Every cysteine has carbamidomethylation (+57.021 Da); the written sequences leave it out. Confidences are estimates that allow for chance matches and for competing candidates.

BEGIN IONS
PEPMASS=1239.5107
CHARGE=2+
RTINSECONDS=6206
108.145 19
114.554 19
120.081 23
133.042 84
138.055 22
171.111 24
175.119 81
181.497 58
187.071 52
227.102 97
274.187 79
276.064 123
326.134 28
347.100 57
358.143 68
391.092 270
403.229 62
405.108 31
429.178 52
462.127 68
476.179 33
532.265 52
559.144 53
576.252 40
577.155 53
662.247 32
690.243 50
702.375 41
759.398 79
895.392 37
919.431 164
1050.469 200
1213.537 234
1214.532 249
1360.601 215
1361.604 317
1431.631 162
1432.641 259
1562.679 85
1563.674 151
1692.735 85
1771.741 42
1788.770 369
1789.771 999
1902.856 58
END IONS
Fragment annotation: y1 at 175.119 | y2 at 274.187 | y3 at 403.229 | y4 at 532.265 | y6 at 702.375 | y7 at 759.398 | y8 at 919.431 | y9 at 1050.469 | y10 at 1213.537 | y11 at 1360.601 | y12 at 1431.631 | y13 at 1562.679 | y15 at 1788.770 | b2 at 187.071 | b3 at 347.100 | b4 at 462.127 | b5 at 577.155 | b6 at 690.243 | y15-NH3 at 1771.741 | b5-H2O at 559.144 | a6 at 662.247 | internal GL at 171.111 | internal PE at 227.102 | internal CD at 276.064 | internal PEM at 358.143 | internal CDD at 391.092 | internal ECD at 405.108 | internal PEMA at 429.178 | internal PEMAF at 576.252 | F immonium at 120.081 | C(cam) immonium at 133.042 | y10 isotope at 1214.532 | y11 isotope at 1361.604 | y12 isotope at 1432.641 | y13 isotope at 1563.674
Peptide: GECDDLPEMAFYMCGGLEEVR (99%)
PTMs: only the fixed ones | Elemental formula: C103H156N26O37S4 | Matched intensity: 75% | Bond coverage: 17 of 20 | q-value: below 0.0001 | Source protein: ATP synthase subunit beta (ATPB, A0A125YYY5) | Residues: 526-546 | Organism: Toxoplasma gondii | Order not shown by the fragments: G1-E2, P7-E8, G16-L17

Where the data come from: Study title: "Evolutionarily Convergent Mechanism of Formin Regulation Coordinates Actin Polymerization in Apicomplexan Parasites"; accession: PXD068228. The sample was taken from Toxoplasma gondii ME49. Recorded for this sample: strain: ME49; extract: in-gel tryptic digest. The proteins underwent trypsin digestion. What were the spectra measured on? Orbitrap Eclipse.